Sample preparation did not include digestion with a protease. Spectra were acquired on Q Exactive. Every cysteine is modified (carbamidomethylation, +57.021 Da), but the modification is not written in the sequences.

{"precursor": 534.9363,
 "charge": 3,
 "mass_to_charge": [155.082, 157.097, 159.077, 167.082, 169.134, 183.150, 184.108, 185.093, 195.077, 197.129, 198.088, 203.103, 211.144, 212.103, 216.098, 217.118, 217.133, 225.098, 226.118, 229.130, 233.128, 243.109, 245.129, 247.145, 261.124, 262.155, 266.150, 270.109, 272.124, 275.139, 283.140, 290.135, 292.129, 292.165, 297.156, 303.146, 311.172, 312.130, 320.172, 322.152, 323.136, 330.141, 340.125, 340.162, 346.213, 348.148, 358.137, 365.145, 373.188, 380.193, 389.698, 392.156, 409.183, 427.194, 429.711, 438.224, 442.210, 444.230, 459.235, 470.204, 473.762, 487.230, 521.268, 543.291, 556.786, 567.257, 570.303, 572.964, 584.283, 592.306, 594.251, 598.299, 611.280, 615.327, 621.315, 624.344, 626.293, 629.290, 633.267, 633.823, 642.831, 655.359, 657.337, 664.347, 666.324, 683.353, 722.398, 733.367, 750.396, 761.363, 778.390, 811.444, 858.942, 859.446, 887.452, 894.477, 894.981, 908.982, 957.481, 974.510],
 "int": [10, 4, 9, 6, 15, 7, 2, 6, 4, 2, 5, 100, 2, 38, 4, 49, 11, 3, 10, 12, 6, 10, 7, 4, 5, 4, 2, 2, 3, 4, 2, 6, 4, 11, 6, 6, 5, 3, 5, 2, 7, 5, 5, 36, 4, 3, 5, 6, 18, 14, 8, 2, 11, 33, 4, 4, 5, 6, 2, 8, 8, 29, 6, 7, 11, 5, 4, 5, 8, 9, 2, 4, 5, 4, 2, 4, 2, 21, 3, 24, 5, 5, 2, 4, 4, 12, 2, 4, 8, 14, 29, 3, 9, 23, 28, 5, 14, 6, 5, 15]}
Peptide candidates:
1) YKPFQNPVPNQSPS - near certain
Modifications: none; Elemental formula: C73H107N19O22; Intensity explained: 42%; Bonds covered: 7 of 13; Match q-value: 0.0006; Organism: Mus musculus; Measured neutral mass: 1601.787 Da
Matched peaks:
* 203.103 = y2
* 290.135 = y3
* 629.290 = y6
* 292.165 = b2
* 664.347 = b5
* 778.390 = b6
* 389.698 = b6++
* 438.224 = b7++
* 974.510 = b8
* 657.337 = b11++
* 185.093 = y2-H2O
* 272.124 = y3-H2O
* 611.280 = y6-H2O
* 275.139 = b2-NH3
* 761.363 = b6-NH3
* 429.711 = b7-NH3++
* 957.481 = b8-NH3
* 750.396 = a6
* 311.172 = int NPV
* 312.130 = int NQS-H2O
* 330.141 = int NQS
* 340.162 = int QNP
* 373.188 = int PFQ
* 427.194 = int PNQS
* 487.230 = int PFQN
* 584.283 = int PFQNP
* 683.353 = int PFQNPV